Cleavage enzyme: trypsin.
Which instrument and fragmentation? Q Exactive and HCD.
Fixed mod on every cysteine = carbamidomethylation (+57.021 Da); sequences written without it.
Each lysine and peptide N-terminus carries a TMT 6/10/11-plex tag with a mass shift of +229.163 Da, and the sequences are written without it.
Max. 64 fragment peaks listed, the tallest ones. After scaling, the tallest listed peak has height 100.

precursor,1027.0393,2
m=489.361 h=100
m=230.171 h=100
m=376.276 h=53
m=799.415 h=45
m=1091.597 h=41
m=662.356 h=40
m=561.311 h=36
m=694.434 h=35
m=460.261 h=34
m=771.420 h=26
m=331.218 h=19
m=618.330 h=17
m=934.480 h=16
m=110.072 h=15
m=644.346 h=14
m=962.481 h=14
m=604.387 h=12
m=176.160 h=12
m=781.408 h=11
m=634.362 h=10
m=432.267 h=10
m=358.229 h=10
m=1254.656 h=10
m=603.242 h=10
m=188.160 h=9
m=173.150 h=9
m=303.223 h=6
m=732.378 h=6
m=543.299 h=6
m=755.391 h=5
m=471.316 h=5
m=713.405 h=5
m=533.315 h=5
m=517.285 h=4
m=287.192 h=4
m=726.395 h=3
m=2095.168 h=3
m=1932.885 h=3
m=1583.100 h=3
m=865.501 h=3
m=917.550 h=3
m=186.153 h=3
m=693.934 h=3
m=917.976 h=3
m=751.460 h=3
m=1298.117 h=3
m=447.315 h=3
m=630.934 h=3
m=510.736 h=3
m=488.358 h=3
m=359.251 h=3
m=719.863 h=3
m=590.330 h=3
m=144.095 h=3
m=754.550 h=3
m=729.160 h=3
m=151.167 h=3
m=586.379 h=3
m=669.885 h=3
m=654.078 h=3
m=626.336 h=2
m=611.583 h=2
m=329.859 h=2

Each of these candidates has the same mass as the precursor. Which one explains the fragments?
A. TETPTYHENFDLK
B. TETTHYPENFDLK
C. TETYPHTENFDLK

B fits best. Matched b and y ions: 8 for A, 13 for B and 8 for C.

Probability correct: 0.99
Assigned peaks: y1 = 376.276 | y2 = 489.361 | y3 = 604.387 | y4 = 751.460 | y5 = 865.501 | y7 = 1091.597 | y8 = 1254.656 | b1 = 331.218 | b2 = 460.261 | b3 = 561.311 | b4 = 662.356 | b5 = 799.415 | b6 = 962.481 | y1-NH3 = 359.251 | y3-H2O = 586.379 | b3-H2O = 543.299 | b4-H2O = 644.346 | b5-H2O = 781.408 | a1 = 303.223 | a2 = 432.267 | a3 = 533.315 | a4 = 634.362 | a5 = 771.420 | a6 = 934.480 | int. PENFD = 603.242 | imm. H = 110.072 | cleaved tag = 230.171